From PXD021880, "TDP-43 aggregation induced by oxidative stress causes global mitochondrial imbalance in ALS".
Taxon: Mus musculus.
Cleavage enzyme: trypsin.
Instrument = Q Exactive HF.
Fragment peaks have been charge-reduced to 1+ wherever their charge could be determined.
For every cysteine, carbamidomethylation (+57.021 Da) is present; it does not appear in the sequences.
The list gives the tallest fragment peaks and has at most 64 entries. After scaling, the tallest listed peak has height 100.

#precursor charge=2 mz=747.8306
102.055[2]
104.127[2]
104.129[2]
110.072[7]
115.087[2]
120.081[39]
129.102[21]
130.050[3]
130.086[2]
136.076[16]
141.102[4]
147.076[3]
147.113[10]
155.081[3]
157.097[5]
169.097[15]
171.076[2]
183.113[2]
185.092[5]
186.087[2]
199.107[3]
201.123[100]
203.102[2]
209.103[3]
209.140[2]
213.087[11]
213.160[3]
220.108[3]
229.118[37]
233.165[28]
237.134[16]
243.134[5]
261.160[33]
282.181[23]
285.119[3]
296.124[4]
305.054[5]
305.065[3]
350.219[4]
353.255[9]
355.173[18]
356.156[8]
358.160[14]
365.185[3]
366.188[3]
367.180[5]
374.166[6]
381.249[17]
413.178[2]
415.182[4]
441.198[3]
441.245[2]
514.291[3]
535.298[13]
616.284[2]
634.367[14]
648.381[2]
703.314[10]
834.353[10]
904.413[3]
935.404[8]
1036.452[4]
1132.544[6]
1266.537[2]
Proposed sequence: DIETTTMSNFHAQ (firm)
Mass error: +0.7 ppm
Backbone bonds with an ion: 9 of 12
Protein: Round spermatid basic protein 1-like (Rsbn1l, D3Z0K6)
Measured neutral mass: 1493.647 Da
Residues whose order the peaks leave open: D1-I2, N9-F10, H11-A12
Fragment matches: 147.076 y1, 355.173 y3, 616.284 y5, 703.314 y6, 834.353 y7, 935.404 y8, 1036.452 y9, 1266.537 y11, 229.118 b2, 358.160 b3, 130.050 y1-NH3, 441.198 b4-H2O, 201.123 a2, 185.092 internal TT-H2O, 203.102 internal TT, 209.103 internal HA, 243.134 internal IE, 102.055 Imm-E, 110.072 Imm-H, 120.081 Imm-F